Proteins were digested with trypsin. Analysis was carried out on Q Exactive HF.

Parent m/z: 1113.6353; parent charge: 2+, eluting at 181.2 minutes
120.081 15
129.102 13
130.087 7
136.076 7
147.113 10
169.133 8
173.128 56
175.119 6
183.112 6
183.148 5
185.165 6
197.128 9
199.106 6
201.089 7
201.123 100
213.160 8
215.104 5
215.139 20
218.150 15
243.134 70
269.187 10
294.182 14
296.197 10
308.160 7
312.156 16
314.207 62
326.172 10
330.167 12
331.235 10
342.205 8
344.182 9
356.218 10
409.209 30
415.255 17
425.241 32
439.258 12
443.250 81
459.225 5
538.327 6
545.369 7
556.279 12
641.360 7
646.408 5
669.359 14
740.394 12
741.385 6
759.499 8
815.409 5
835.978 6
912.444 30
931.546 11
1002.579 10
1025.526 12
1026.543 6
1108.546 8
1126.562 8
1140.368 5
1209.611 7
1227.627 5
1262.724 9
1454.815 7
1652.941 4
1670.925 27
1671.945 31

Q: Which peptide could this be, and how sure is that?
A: TVIEIPPVDFLAGDLTTLIAK 0.99

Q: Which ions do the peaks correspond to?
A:
147.113	y(1)
218.150	y(2)
331.235	y(3)
545.369	y(5)
646.408	y(6)
759.499	y(7)
931.546	y(9)
1002.579	y(10)
1262.724	y(12)
1670.925	y(16)
835.978	y(16) 2+
201.123	b(2)
314.207	b(3)
443.250	b(4)
129.102	y(1)-H2O
130.087	y(1)-NH3
1652.941	y(16)-H2O
183.112	b(2)-H2O
296.197	b(3)-H2O
425.241	b(4)-H2O
538.327	b(5)-H2O
173.128	a(2)
415.255	a(4)
169.133	int. PV-CO
185.165	int. VI-CO
197.128	int. PV
213.160	int. VI
215.104	int. VD
215.139	int. LT
243.134	int. IE
294.182	int. PPV
312.156	int. PVD
330.167	int. DLT
342.205	int. VIE
356.218	int. IEI
409.209	int. PPVD
459.225	int. PVDF
556.279	int. PPVDF
669.359	int. PPVDFL
120.081	Imm-F